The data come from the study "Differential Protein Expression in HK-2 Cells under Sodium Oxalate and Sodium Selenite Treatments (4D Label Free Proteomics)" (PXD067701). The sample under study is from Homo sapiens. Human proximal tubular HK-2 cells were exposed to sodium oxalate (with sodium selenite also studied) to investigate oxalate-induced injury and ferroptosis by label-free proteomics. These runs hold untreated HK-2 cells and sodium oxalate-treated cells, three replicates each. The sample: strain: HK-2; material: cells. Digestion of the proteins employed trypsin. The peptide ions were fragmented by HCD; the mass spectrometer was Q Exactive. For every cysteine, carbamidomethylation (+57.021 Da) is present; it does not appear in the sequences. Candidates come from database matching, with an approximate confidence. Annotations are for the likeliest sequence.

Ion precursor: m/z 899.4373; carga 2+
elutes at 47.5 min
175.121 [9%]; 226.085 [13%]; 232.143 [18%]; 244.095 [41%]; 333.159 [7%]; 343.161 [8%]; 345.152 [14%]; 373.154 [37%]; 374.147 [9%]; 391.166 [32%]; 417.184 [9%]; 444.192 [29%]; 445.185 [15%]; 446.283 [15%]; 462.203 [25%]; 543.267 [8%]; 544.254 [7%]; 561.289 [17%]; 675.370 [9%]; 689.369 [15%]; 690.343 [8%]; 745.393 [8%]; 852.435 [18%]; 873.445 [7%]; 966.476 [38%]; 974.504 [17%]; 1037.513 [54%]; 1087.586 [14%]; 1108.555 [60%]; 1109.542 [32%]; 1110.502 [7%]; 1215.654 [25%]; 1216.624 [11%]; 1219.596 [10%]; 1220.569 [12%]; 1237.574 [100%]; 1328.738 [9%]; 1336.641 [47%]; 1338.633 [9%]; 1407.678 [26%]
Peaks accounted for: 175.121 is y1 +R, 232.143 is y2 +G, 446.283 is y4 +TI, 689.369 is y6 +QD, 852.435 is y7 +Y, 966.476 is y8 +N, 1037.513 is y9 +A, 1108.555 is y10 +A, 1237.574 is y11 +E, 1336.641 is y12 +V, 1407.678 is y13 +A, 244.095 is b2 +EN, 391.166 is b3 +F, 462.203 is b4 +A, 1219.596 is y11-18, 1220.569 is y11-17, 226.085 is b2-18, 373.154 is b3-18, 444.192 is b4-18, 445.185 is b4-17, 543.267 is b5-18, 544.254 is b5-17, 333.159 is int. NFA
Best match: ENFAVEAANYQDTIGR
Estimated confidence: 0.99
Theoretical neutral mass: 1796.8329 Da
Precursor error: +15.1 ppm
Cleavages seen: 12 of 15
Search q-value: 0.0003
Protein match: Vimentin (VIM, P08670)
Residues: 349-364
Organism: Homo sapiens
Precursor neutral mass: 1796.860 Da